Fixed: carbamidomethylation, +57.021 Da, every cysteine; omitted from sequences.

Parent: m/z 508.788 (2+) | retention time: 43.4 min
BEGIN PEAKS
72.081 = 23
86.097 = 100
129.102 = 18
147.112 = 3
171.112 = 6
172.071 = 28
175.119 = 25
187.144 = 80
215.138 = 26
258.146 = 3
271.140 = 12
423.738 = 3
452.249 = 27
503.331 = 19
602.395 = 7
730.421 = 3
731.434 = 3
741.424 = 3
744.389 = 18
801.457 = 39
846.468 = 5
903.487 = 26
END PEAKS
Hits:
1. IGDEVTVKR 0.50
2. LGDEVTVKR 0.50
Fragment matches (first sequence):
86.097: imm. L/I
452.249: y(8)^2
903.487: y(8)
175.119: y(1)
72.081: imm. V
503.331: y(4)
602.395: y(5)
171.112: b(2)
846.468: y(7)
731.434: y(6)
423.738: y(7)^2
258.146: a(3)

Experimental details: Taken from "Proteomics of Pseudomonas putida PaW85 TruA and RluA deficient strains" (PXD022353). The sample was prepared from Pseudomonas putida KT2440. Sample details: strain: PaW85 (KT2440 isogenic); material: whole cells; genotype: wild type; medium: M9 glucose + casamino acids; time: mid-log phase. Enzymatic digestion was performed using trypsin. MS instrument: LTQ Orbitrap XL.